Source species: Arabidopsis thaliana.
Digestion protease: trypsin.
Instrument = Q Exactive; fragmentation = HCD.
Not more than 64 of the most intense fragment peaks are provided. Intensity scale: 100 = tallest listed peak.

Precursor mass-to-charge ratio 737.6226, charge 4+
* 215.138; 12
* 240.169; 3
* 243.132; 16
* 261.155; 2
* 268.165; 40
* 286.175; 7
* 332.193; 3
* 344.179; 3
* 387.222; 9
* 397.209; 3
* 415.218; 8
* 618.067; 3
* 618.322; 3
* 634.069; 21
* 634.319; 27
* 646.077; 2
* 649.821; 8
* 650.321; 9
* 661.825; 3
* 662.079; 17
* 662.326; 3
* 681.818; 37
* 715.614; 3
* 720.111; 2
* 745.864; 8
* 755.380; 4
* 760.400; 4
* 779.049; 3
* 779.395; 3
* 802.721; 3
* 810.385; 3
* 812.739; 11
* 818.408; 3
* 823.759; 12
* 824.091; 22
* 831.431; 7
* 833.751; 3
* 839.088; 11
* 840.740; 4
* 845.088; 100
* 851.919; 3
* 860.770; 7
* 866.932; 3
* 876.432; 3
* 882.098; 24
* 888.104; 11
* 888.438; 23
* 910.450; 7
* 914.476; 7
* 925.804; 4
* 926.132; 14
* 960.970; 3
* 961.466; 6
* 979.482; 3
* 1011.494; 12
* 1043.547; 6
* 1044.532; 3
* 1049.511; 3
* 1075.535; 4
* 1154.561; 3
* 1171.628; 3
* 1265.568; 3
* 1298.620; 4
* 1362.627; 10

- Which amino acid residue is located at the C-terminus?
  K, that is, lysine.

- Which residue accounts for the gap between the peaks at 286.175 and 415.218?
  With a residue mass of 129.043, glutamate (E) matches the gap of 129.043.

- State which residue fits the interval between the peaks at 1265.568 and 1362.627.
  Gap: 97.059 | Match: proline (P) | Residue mass: 97.053

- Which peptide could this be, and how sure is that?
  ATIEPTANKTTSLEKPSEAM[Oxidation]AGKENAGGK (99%)

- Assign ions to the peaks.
  215.138: internal TI; 243.132: internal IE; 261.155: y3; 268.165: b3-H2O; 286.175: b3; 332.193: y4; 344.179: internal TIE; 387.222: a4; 397.209: b4-H2O; 415.218: b4; 649.821: y14-CH4SO²⁺; 650.321: y14-CH4SO²⁺+i; 681.818: y14²⁺; 745.864: y15²⁺; 755.380: y22³⁺; 760.400: y8; 779.049: y23³⁺; 810.385: y16²⁺; 812.739: y24³⁺; 831.431: y9; 845.088: y25³⁺; 866.932: y17²⁺; 888.104: y26³⁺; 888.438: y26³⁺+i; 910.450: y18²⁺; 925.804: y27³⁺; 960.970: y19²⁺; 961.466: y19²⁺+i; 1011.494: y20²⁺; 1043.547: y21-CH4SO²⁺; 1049.511: y11; 1075.535: y21²⁺; 1265.568: y13; 1362.627: y14

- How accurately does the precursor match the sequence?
  Expected m/z 737.6224; deviation +0.3 ppm.

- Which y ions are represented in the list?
  y3, y4, y8, y9, y11, y13, y14, y15, y16, y17, y18, y19, y20, y21, y22, y23, y24, y25, y26 and y27.

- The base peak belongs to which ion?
  m/z 845.088 is assigned as y25³⁺, that is, the last 25 residues (PTANKTTSLEKPSEAMAGKENAGGK), charge 3+.

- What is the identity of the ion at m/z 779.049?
  The signal at m/z 779.049 corresponds to y23³⁺, namely the last 23 residues (ANKTTSLEKPSEAMAGKENAGGK), charge 3+.